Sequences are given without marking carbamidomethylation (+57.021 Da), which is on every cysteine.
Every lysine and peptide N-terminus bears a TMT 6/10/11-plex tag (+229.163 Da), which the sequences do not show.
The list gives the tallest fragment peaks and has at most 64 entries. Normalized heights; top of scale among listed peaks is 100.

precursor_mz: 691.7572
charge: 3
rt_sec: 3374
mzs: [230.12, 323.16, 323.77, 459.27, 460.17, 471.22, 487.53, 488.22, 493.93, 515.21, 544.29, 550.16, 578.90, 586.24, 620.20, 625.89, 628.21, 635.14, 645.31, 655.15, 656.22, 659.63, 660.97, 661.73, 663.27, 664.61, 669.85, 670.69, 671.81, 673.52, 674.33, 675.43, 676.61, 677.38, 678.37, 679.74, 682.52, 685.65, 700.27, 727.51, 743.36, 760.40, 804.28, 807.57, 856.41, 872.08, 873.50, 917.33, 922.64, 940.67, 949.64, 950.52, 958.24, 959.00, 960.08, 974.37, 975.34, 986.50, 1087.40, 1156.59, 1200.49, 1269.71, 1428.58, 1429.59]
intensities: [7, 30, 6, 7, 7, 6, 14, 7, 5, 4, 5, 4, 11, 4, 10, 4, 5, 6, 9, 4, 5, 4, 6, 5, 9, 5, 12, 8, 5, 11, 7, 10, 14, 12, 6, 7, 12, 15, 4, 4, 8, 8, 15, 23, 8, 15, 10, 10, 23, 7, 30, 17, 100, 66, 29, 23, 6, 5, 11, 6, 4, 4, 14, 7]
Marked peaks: 323.16 (y3++) | 460.17 (b2+) | 487.53 (b7++) | 493.93 (y6++) | 515.21 (y2-NH3+) | 544.29 (b8++) | 550.16 (y7++) | 578.90 (y8++) | 620.20 (b3+) | 628.21 (y3-NH3+) | 645.31 (y3+) | 663.27 (a4+) | 685.65 (precursor-H2O+++) | 727.51 (y11++) | 743.36 (y4-NH3+) | 760.40 (y4+) | 804.28 (b5+) | 807.57 (y12++) | 856.41 (y5-NH3+) | 872.08 (y13++) | 873.50 (y5+) | 917.33 (b6+) | 974.37 (b7+) | 975.34 (b7+ isotope) | 986.50 (y6+) | 1087.40 (b8+) | 1156.59 (y8+) | 1200.49 (b9+) | 1269.71 (y9+) | 1428.58 (b11+) | 1429.59 (b11+ isotope)
Peptide matches:
- TECALLGLLLDLKR (99%)
Chemical formula: C87[13C]8H167N21[15N]2O25S | Mass error: +3.1 ppm | Explained intensity: 41% | Cleavages seen: 10 of 13 | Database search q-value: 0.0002 | Protein: Plasma membrane calcium-transporting ATPase 1 (ATP2B1, P20020) | Residues whose order the peaks leave open: A4-L5, L12-R14

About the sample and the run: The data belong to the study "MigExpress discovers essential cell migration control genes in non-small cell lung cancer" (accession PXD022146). Origin (species): Homo sapiens. Digest: trypsin. MS/MS on Orbitrap Fusion Lumos, fragmentation by CID. Fragment tolerance: 0.5 m/z.